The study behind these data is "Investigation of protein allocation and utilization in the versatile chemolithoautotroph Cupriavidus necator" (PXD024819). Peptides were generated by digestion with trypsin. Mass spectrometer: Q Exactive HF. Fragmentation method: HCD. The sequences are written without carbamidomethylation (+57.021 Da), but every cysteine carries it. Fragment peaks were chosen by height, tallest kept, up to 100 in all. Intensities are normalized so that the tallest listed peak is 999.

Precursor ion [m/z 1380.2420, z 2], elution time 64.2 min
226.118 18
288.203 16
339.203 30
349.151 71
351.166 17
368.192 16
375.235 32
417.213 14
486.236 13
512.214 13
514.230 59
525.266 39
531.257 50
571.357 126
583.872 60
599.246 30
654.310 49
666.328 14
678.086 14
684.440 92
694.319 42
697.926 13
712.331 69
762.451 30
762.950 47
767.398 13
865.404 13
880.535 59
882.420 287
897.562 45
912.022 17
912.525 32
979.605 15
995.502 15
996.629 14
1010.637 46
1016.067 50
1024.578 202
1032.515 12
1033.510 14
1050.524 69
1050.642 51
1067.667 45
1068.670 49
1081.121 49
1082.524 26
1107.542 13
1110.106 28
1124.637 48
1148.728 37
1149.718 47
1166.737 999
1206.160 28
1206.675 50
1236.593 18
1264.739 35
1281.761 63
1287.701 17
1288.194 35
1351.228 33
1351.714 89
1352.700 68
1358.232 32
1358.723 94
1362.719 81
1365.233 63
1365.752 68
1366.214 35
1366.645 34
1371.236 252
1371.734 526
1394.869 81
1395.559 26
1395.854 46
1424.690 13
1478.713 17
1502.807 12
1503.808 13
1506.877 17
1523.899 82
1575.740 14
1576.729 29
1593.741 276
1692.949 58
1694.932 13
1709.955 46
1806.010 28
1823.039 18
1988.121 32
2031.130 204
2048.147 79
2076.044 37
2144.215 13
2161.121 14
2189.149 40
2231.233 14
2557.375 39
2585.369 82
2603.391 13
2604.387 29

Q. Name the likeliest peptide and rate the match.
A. GQYYSLPQLGEELDVAVGRLPVSIR
Certainty: secure, 99%

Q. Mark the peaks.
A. internal PQ at 226.118, y2 at 288.203, internal LPQ at 339.203, b3 at 349.151, y3 at 375.235, b4 at 512.214, internal PQLGE at 525.266, y5 at 571.357, b5 at 599.246, internal PQLGEE at 654.310, y6 at 684.440, b6-H2O at 694.319, y13^2 at 697.926, b6 at 712.331, y14^2 at 762.451, y14^2 13C at 762.950, y8-NH3 at 880.535, y8 at 897.562, y17^2 at 912.022, y17^2 13C at 912.525, y9-NH3 at 979.605, y9 at 996.629, y19-NH3^2 at 1016.067, y19^2 at 1024.578, b9-H2O at 1032.515, b9-H2O 13C at 1033.510, b9 at 1050.524, y10-NH3 at 1050.642, y10 at 1067.667, y10 13C at 1068.670, y20^2 at 1081.121, b10 at 1107.542, y21^2 at 1124.637, y11-H2O at 1148.728, y11-NH3 at 1149.718, y11 at 1166.737, y22^2 at 1206.160, b11 at 1236.593, y12-NH3 at 1264.739, y12 at 1281.761, y23^2 at 1287.701, y23^2 13C at 1288.194, prec-H2O^2 at 1371.236, prec-NH3^2 at 1371.734, b13 at 1478.713, y14 at 1523.899, b14-H2O at 1575.740, b14-NH3 at 1576.729, b14 at 1593.741, y16 at 1709.955, y17-NH3 at 1806.010, y17 at 1823.039, y19-NH3 at 2031.130, y19 at 2048.147, b19 at 2076.044, y20-NH3 at 2144.215, y21-NH3 at 2231.233, y23-NH3 at 2557.375, b24 at 2585.369

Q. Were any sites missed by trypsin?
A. 1 found, after R19.